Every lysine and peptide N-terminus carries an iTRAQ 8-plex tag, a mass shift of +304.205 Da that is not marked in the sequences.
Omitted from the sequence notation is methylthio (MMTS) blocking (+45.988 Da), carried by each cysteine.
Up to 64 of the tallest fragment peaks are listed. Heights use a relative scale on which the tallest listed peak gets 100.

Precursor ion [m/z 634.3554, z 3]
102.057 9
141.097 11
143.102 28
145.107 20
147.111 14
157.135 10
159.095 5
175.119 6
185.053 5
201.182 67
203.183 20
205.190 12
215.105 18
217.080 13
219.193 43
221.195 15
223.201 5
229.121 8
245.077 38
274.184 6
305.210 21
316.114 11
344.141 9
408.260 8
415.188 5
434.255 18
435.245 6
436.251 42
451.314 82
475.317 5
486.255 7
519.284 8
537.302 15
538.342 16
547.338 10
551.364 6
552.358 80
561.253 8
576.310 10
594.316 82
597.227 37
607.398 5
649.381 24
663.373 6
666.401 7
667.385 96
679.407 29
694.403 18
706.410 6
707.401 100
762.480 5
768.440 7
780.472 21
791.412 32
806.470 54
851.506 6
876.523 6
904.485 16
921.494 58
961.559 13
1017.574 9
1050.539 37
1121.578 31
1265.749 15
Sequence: MTGLVDEAIDTK [firm, 99%]
Modifications: only the fixed ones | Chemical formula: C68[13C]14H141N19[15N]2O27S | Explained intensity: 61% | Bonds covered: 11 of 11 | Source protein: Vinculin (VCL, P18206) | Position in protein: 709-720 | Neutral mass: 1900.044 Da
Peaks accounted for: 707.401 is b4+, 667.385 is y3+, 594.316 is b3+, 451.314 is y1+, 552.358 is y2+, 921.494 is b6+, 806.470 is b5+, 436.251 is b1+, 245.077 is int(DE), 1050.539 is b7+, 1121.578 is b8+, 679.407 is a4+, 649.381 is y3-H2O+, 305.210 is whole tag, 780.472 is y4+, 537.302 is b2+, 217.080 is int(DT), 316.114 is int(DEA), 576.310 is b3-H2O+, 344.141 is int(VDE), 519.284 is b2-H2O+, 408.260 is a1+, 851.506 is y5+

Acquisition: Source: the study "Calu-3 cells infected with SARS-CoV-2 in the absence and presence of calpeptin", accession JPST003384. The sample analysed here came from Homo sapiens. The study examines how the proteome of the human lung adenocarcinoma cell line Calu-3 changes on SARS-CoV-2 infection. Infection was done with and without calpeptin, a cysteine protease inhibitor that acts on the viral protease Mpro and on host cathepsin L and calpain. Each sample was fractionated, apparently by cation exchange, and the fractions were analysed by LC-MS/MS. Recorded for this sample: strain: Calu-3; material: cells. The sample was digested using trypsin. What were the spectra measured on? TripleTOF 5600.